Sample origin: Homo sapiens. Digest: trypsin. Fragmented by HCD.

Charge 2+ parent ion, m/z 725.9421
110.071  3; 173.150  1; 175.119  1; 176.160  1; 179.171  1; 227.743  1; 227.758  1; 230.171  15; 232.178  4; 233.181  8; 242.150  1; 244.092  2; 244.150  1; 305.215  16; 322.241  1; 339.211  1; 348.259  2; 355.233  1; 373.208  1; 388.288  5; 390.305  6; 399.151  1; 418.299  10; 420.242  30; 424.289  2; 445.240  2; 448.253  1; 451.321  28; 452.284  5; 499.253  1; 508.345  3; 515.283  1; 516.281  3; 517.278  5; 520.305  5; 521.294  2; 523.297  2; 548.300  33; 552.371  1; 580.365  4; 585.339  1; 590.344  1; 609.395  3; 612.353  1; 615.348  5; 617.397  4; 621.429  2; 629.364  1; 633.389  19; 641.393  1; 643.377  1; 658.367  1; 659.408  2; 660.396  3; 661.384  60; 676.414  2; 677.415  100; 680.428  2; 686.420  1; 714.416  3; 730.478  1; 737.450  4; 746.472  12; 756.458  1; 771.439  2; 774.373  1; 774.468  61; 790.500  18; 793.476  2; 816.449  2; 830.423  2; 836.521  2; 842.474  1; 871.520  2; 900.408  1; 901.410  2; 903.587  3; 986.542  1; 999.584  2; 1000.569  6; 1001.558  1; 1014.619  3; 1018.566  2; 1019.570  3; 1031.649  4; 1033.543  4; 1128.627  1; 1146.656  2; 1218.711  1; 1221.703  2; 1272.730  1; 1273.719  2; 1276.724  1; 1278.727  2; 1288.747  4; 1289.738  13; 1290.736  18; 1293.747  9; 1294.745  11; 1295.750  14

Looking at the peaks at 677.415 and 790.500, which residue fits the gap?
It works out to 113.085, which fits leucine or isoleucine (L/I) (residue mass 113.084).

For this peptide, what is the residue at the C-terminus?
Lysine, symbol K.

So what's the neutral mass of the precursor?
With 1.00728 as the proton mass, (m/z − 1.00728) × 2 = 1449.870 Da.

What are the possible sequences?
1. [TMTpro]-DQLLPEK[TMTpro] [99%]

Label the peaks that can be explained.
y3+ 677.415
b4+ 774.468
b3+ 661.384
b2+ 548.300
b1+ 420.242
y1+ 451.321
a3+ 633.389
y4+ 790.500
intact tag 305.215
a4+ 746.472
b6+ 1000.569
a2+ 520.305
int(QLLP) 452.284
y2+ 580.365
y6+ 1031.649
y5+ 903.587
y6-NH3+ 1014.619
y3-NH3+ 660.396
b5+ 871.520
y3-H2O+ 659.408
b4-H2O+ 756.458
int(QL) 242.150
int(QLL) 355.233
b3-H2O+ 643.377

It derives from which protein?
Zinc finger protein 384 (ZNF384, Q8TF68), residues 34 to 40.

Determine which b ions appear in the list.
b1, b2, b3, b4, b5 and b6.

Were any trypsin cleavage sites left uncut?
Count: 0.